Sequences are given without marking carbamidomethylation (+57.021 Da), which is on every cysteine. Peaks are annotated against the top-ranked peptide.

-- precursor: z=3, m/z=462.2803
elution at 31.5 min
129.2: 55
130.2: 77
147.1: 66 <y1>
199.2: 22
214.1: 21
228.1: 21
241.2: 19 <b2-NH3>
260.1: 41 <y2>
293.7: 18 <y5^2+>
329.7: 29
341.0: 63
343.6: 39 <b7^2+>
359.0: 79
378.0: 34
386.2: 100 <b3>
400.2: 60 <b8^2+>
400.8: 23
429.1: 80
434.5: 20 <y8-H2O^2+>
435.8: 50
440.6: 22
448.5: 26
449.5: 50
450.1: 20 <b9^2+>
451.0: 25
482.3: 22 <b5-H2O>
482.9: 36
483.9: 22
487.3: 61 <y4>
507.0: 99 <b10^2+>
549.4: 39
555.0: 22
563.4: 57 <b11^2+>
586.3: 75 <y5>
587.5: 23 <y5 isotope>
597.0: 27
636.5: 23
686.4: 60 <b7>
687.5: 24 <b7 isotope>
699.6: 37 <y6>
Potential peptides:
1) TRKGGGEIVNLLK	99%
Formula: C60H109N19O18; Precursor mass error: -0.5 ppm; Matched intensity: 50%; Bonds covered: 7 of 12; Protein match: Malate dehydrogenase (mdh, A9W386); Stretches of unproven order: T1-K3, G4-E7

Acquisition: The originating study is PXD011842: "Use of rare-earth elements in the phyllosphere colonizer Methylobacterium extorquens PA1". The analysed material came from Methylorubrum extorquens PA1. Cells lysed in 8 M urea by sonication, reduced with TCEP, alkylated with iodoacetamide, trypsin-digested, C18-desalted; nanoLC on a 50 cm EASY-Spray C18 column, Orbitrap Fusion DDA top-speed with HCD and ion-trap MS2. Recorded for this sample: strain: PA1; material: bacterial cells; setting: in planta (Arabidopsis thaliana phyllosphere). Peptides were generated by digestion with trypsin. The instrument was Orbitrap Fusion, and the fragmentation method was HCD. Fragment m/z values are accurate only to about 0.5.